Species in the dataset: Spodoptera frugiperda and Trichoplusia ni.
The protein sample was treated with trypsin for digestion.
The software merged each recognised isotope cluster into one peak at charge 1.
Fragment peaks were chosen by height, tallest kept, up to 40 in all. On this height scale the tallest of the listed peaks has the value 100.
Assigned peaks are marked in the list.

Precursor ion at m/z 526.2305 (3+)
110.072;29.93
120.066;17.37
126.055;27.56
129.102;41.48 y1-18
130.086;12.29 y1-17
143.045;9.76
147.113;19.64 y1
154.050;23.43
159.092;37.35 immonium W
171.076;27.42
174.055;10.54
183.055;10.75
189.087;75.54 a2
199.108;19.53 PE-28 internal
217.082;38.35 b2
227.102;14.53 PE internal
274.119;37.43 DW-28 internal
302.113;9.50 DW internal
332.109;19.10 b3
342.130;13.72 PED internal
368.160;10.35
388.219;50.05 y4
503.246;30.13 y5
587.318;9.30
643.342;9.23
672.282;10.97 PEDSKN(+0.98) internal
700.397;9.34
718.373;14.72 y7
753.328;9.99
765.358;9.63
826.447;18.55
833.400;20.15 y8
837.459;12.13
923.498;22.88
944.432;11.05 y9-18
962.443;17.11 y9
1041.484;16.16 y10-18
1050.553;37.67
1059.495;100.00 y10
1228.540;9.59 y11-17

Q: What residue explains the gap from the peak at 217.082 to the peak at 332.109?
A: Observed 115.027, residue mass 115.027, matched to aspartate (D).

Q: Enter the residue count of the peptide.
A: A total of 14 residues.

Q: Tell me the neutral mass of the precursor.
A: Multiplying (m/z − 1.00728) by 3 gives a neutral mass of 1575.670 Da.

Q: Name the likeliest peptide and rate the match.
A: SEDWPEDSKN(+0.98)GPSK
Match probability: 99%

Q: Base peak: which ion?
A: The peak at m/z 1059.495 comes from y10, that is, the last 10 residues (PEDSKNGPSK), charge 1+.